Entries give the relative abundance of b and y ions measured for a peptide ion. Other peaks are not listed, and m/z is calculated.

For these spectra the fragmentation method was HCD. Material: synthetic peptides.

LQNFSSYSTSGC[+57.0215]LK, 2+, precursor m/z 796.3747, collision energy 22
147.113, 0.208 (y1)
242.150, 0.754 (b2)
356.193, 0.332 (b3)
477.249, 0.118 (y4)
503.261, 0.171 (b4)
675.803, 0.176 (y12++)
752.361, 0.295 (y7)
915.424, 0.309 (y8)
1002.456, 0.419 (y9)
1089.488, 0.943 (y10)
1236.557, 0.293 (y11)
1350.599, 1.000 (y12)

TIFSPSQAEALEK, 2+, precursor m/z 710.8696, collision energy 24
147.113, 0.041 (y1)
215.139, 0.828 (b2)
276.155, 0.042 (y2)
362.207, 0.256 (b3)
389.239, 0.033 (y3)
449.239, 0.190 (b4)
460.277, 0.050 (y4)
486.753, 0.965 (y9++)
530.269, 0.181 (y10++)
546.292, 0.008 (b5)
589.319, 0.036 (y5)
603.804, 0.364 (y11++)
660.346, 0.084 (y12++)
660.356, 0.084 (y6)
761.383, 0.006 (b7)
788.415, 0.039 (y7)
875.447, 0.086 (y8)
961.463, 0.005 (b9)
972.500, 1.000 (y9)
1032.500, 0.004 (b10)
1059.532, 0.590 (y10)
1145.584, 0.006 (b11)
1206.600, 0.951 (y11)
1274.626, 0.007 (b12)

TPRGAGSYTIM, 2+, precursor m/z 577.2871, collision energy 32
150.058, 0.269 (y1)
199.108, 0.005 (b2)
263.142, 0.255 (y2)
314.164, 0.009 (b7++)
355.209, 0.016 (b3)
364.190, 0.010 (y3)
395.696, 0.047 (b8++)
412.230, 0.005 (b4)
446.220, 0.174 (b9++)
483.267, 0.028 (b5)
502.762, 0.017 (b10++)
540.289, 0.035 (b6)
627.321, 0.222 (b7)
790.384, 0.407 (b8)
891.432, 1.000 (b9)
1004.516, 0.147 (b10)

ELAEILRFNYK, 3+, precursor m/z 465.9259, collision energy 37
147.113, 0.840 (y1)
243.134, 0.175 (b2)
310.176, 0.480 (y2)
314.171, 0.205 (b3)
364.198, 0.094 (y5++)
420.740, 0.385 (y6++)
424.219, 0.117 (y3)
477.282, 1.000 (y7++)
541.803, 0.626 (y8++)
571.287, 0.194 (y4)
577.322, 0.827 (y9++)
633.864, 0.027 (y10++)
727.389, 0.360 (y5)
840.473, 0.865 (y6)
953.557, 0.560 (y7)
1082.599, 0.172 (y8)
1153.636, 0.039 (y9)

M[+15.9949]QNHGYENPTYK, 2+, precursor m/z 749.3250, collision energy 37
147.113, 0.718 (y1)
276.101, 0.279 (b2)
310.176, 1.000 (y2)
390.144, 0.241 (b3)
411.224, 0.170 (y3)
438.669, 0.112 (b7++)
495.690, 0.175 (b8++)
508.277, 0.801 (y4)
527.203, 0.192 (b4)
544.217, 0.070 (b9++)
554.757, 0.134 (y9++)
584.225, 0.231 (b5)
611.778, 0.057 (y10++)
622.320, 0.211 (y5)
747.288, 0.253 (b6)
751.362, 0.084 (y6)
876.331, 0.279 (b7)
914.425, 0.103 (y7)
971.447, 0.463 (y8)
990.373, 0.865 (b8)
1108.506, 0.205 (y9)
1188.474, 0.065 (b10)
1222.549, 0.130 (y10)